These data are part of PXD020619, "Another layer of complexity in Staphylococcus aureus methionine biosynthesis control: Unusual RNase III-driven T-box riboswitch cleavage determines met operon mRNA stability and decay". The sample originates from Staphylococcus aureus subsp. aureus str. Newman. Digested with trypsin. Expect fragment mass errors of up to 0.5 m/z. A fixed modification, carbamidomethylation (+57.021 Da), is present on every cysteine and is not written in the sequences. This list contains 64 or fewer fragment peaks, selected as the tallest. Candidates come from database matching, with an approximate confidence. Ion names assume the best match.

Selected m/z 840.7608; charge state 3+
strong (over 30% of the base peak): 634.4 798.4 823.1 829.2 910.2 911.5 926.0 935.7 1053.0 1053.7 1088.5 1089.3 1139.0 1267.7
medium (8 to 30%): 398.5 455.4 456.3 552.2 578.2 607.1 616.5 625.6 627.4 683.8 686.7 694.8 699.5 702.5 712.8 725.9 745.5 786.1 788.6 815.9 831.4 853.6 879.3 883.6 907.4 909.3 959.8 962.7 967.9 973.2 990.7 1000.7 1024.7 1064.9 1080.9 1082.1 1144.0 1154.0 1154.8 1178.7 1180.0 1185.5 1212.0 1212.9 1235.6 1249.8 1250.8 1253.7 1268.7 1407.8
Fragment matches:
883.6	y8
1267.7	y12
634.4	y12(2+)
683.8	y13(2+)
712.8	y14(2+)
798.4	y16(2+)
911.5	y18(2+)
1024.7	y20(2+)
1082.1	y21(2+)
699.5	b7
578.2	b12(2+)
1253.7	b13
627.4	b13(2+)
455.4	b5-H2O
990.7	b21-H2O(2+)
1268.7	y12+i
First choice: VSNGDLIIITAGVPTGETGTTNMMK
Reliability: 0.90
Modified residues: none; Molecular formula: C106H182N28O38S2; Precursor error: -0.2 ppm; Intensity explained: 28%; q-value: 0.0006; Species: Staphylococcus aureus; Residues whose order the peaks leave open: V1-G4, T10-A11, P14-E17, T18-K25